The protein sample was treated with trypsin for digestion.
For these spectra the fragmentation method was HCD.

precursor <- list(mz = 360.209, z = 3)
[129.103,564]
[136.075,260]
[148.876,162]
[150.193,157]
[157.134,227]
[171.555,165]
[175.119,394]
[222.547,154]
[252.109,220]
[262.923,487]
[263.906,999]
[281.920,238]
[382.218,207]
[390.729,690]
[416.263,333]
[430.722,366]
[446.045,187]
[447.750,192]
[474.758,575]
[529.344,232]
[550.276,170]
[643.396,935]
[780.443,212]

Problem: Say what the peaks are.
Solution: y1 175.119; y3 416.263; y4 529.344; y5 643.396; y6 780.443; y6 2+ 390.729; y7 2+ 447.750; b5 550.276; y6-NH3 2+ 382.218; y8-NH3 2+ 474.758; a2 157.134; internal NH 252.109

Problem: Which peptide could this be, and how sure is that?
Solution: LANHNLQLR
Match probability: 0.99

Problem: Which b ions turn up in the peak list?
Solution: b5.

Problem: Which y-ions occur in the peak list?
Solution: y1, y3, y4, y5, y6 and y7.

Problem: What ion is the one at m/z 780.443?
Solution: That's y6 at m/z 780.443, in other words the last 6 residues (HNLQLR), charge 1+.

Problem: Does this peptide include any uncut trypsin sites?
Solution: It has none.